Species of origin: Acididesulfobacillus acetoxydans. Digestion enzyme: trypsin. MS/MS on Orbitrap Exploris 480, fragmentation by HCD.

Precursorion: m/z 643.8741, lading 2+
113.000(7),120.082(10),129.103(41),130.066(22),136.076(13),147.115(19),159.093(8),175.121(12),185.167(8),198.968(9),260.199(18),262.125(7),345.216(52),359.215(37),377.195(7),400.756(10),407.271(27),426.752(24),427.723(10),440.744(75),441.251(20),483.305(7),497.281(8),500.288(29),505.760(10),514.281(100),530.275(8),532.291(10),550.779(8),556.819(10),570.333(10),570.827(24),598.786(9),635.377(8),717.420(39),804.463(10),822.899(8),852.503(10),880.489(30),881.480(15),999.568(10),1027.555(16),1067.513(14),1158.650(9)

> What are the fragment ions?
imm F (120.082), y1-H2O (129.103), imm Y (136.076), y1 (147.115), a2 (185.167), y2 (260.199), b6 2+ (359.215), y3 (407.271), b7 2+ (440.744), b4 (483.305), b8-NH3 2+ (505.760), b8 2+ (514.281), y4 (570.333), b9 2+ (570.827), b6 (717.420), b7 (880.489), b8 (1027.555)

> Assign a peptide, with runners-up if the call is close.
- LVRNPHYFLK	confident, 99%